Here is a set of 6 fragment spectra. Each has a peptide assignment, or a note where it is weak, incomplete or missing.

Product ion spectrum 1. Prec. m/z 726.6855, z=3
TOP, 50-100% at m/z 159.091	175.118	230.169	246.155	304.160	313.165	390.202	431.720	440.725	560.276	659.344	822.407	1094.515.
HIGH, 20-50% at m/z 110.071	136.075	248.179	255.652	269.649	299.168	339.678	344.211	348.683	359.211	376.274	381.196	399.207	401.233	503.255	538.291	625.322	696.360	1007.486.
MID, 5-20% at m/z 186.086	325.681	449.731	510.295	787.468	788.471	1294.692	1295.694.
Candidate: [TMT6plex]-NAHSGTTWSGQYVGGAEAR
Reliability: fair, 75%
Measured neutral mass: 2177.035 Da
Peak annotations: y1 +R = 175.118; y2 +A = 246.155; y5 +GAE = 503.255; y6 +G = 560.276; y7 +V = 659.344; y8 +Y = 822.407; y10 +GQ = 1007.486; y11 +S = 1094.515; b1 +[TMT6plex]-N = 344.211; b5 = 696.360; b5^2+ = 348.683; b6^2+ +T = 399.207; b7^2+ +T = 449.731; b5-18^2+ = 339.678; b6-18^2+ = 390.202; b7-18^2+ = 440.725; int(GQ) = 186.086; imm(H) = 110.071; imm(Y) = 136.075; imm(W) = 159.091; whole tag = 230.169

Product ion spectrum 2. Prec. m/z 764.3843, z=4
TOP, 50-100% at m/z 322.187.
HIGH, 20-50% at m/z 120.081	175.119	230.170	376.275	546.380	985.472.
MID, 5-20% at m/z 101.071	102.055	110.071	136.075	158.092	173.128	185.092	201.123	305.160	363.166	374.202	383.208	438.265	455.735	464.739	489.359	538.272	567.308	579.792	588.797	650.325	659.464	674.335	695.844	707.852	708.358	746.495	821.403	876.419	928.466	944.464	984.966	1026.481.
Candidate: [TMT6plex]-AHEPTYFTVDC[Carbamidomethyl]TEAGQGDVSIGIK[TMT6plex] with an M+1 precursor
Reliability: good, 95%
Molecular formula: C128[13C]8H211N31[15N]2O44S
Monoisotopic mass: 3052.5217 Da
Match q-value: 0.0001
Protein: Filamin-A (Flna, Q8BTM8)
Measured neutral mass: 3053.508 Da (M+1 peak)
Peak annotations: y1 +K[TMT6plex] = 376.275; y2 +I = 489.359; y3 +G = 546.380; y4 +I = 659.464; y5 +S = 746.495; b2 +[TMT6plex]-AH = 438.265; b3 +E = 567.308; b5^2+ +PT = 383.208; b6 +Y = 928.466; b6^2+ = 464.739; b7^2+ +F = 538.272; b8^2+ +T = 588.797; b10^2+ +VD = 695.844; b5-18^2+ = 374.202; b6-18^2+ = 455.735; b8-18^2+ = 579.792; int(TV-28) = 173.128; int(TV) = 201.123; imm(Q) = 101.071; imm(E) = 102.055; imm(H) = 110.071; imm(F) = 120.081; imm(Y) = 136.075; whole tag = 230.170

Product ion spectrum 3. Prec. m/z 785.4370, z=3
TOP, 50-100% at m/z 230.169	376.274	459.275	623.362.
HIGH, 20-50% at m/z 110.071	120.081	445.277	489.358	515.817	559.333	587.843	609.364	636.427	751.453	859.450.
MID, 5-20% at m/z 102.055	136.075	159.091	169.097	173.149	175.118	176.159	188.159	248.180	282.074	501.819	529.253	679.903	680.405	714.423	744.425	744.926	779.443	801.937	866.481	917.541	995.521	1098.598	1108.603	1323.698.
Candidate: [TMT6plex]-SK[TMT6plex]NEISGALEDDFLK[TMT6plex] with an M+1 precursor
Reliability: good, 90%
Molecular formula: C96[13C]12H176N21[15N]3O33
Monoisotopic mass: 2352.3145 Da
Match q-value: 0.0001
Protein: NKAP domain containing 1 (Nkapd1, E9PUQ3)
Measured neutral mass: 2353.289 Da (M+1 peak)
Peak annotations: y1 +K[TMT6plex] = 376.274; y2 +L = 489.358; y3 +F = 636.427; y4 +D = 751.453; y5 +D = 866.481; y6 +E = 995.521; y7 +L = 1108.603; y10 +SGA = 1323.698; b4 = 917.541; b4^2+ = 459.275; b5^2+ +I = 515.817; b6^2+ +S = 559.333; b7^2+ +G = 587.843; b8^2+ +A = 623.362; b9^2+ +L = 679.903; b10^2+ +E = 744.425; b11^2+ +D = 801.937; b12^2+ +D = 859.450; imm(E) = 102.055; imm(F) = 120.081; whole tag = 230.169; b9^2+ isotope = 680.405; b10^2+ isotope = 744.926

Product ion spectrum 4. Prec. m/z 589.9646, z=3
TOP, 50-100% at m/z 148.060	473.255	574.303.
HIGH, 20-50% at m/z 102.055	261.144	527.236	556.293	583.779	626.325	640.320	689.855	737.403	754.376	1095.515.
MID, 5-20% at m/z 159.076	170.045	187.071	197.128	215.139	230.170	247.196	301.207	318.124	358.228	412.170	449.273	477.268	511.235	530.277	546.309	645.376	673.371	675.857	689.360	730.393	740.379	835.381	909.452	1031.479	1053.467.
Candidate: no confident match
Measured neutral mass: 1766.872 Da

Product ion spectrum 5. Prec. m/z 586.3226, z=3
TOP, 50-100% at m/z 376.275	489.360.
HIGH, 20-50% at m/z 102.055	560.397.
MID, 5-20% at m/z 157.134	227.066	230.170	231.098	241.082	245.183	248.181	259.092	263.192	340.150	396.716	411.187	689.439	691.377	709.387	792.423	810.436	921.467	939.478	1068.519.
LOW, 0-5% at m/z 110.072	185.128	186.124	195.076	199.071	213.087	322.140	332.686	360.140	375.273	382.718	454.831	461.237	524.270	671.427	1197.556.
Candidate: [TMT6plex]-QTM[Dioxidation]GFLEEALK[TMT6plex]
Reliability: good, 85%
Molecular formula: C72[13C]8H131N15[15N]2O24S
Monoisotopic mass: 1755.9483 Da
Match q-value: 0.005
Protein: Exocyst complex component 8 (Exoc8, Q6PGF7)
Measured neutral mass: 1755.946 Da
Peak annotations: y1 +K[TMT6plex] = 376.275; y2 +L = 489.360; y2^2+ = 245.183; y3 +A = 560.397; y4 +E = 689.439; b6 = 939.478; b7 +E = 1068.519; b8 +E = 1197.556; y4-18 = 671.427; b6-18 = 921.467; int(AL-28) = 157.134; int(AL) = 185.128; int(EE-28) = 231.098; int(EE-18) = 241.082; int(EE) = 259.092; imm(E) = 102.055; whole tag = 230.170

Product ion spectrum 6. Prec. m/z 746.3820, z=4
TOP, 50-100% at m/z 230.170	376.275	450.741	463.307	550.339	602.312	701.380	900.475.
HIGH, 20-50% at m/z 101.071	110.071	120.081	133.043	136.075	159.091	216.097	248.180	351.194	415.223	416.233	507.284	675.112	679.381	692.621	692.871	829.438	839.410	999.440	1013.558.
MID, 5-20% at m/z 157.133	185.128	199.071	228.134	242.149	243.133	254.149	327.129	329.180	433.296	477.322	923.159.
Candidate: [TMT6plex]-DAWVQAIESQILASLQC[Carbamidomethyl]C[Carbamidomethyl]ESSK[TMT6plex] with an M+1 precursor
Reliability: firm, 98%
Molecular formula: C122[13C]8H211N31[15N]2O42S2
Monoisotopic mass: 2980.5040 Da
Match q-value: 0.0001
Protein: Arf-GAP with GTPase, ANK repeat and PH domain-containing protein 2 (Agap2, Q3UHD9)
Measured neutral mass: 2981.499 Da (M+1 peak)
Peak annotations: y1 +K[TMT6plex] = 376.275; y2 +S = 463.307; y3 +S = 550.339; y4 +E = 679.381; y5 +C[Carbamidomethyl] = 839.410; y6 +C[Carbamidomethyl] = 999.440; b2 +[TMT6plex]-DA = 416.233; b3 +W = 602.312; b4 +V = 701.380; b5 +Q = 829.438; b6 +A = 900.475; b7 +I = 1013.558; int(AI-28) = 157.133; int(AI) = 185.128; int(SQ) = 216.097; int(VQ) = 228.134; int(QI) = 242.149; int(IE) = 243.133; int(SQI) = 329.180; imm(Q) = 101.071; imm(C(cam)) = 133.043; imm(W) = 159.091; whole tag = 230.170

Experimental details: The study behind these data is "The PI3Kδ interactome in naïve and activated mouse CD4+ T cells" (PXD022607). The sample under study is from Mus musculus. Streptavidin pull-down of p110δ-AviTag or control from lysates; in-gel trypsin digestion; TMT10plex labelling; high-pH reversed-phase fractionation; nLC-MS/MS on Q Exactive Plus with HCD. Sample conditions: material: CD4+ T cell blasts; extract: streptavidin affinity purification; mixed: p110δ-AviTag vs control pull-down, unstimulated vs TCR-stimulated. For digestion, trypsin was used. The mass spectrometer used was Q Exactive Plus, with HCD as the fragmentation method.